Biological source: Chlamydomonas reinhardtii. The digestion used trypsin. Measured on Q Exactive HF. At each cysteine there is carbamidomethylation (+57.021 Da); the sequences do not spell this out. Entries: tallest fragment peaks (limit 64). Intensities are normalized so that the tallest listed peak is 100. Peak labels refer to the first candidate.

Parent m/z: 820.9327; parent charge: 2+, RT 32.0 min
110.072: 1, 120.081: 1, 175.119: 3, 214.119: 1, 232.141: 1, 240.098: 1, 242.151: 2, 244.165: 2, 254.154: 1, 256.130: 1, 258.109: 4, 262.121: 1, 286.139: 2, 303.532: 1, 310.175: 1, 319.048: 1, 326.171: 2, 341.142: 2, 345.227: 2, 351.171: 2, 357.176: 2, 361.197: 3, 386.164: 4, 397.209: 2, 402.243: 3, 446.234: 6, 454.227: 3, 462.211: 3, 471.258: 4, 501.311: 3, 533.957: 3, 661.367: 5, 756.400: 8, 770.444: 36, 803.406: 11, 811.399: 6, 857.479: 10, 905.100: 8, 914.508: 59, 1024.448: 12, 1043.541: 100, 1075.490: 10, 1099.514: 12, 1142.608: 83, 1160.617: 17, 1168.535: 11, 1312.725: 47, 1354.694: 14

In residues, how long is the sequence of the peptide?
It contains 18 residues.

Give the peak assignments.
175.119 y1 | 232.141 y2 | 345.227 y3 | 402.243 y4 | 501.311 y5 | 770.444 y8 | 857.479 y9 | 914.508 y10 | 1043.541 y11 | 1142.608 y12 | 1312.725 y14 | 258.109 b3 | 386.164 b5 | 240.098 b3-H2O | 286.139 internal VEG | 357.176 internal SPTA

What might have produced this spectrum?
AGEAGLVEGSPTAVGLGR
How sure: 99%

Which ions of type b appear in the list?
b3 and b5.

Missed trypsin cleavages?
There are none.

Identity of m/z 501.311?
The peak at m/z 501.311 comes from y5, that is, the last 5 residues (VGLGR), charge 1+.

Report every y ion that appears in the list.
y1, y2, y3, y4, y5, y8, y9, y10, y11, y12 and y14.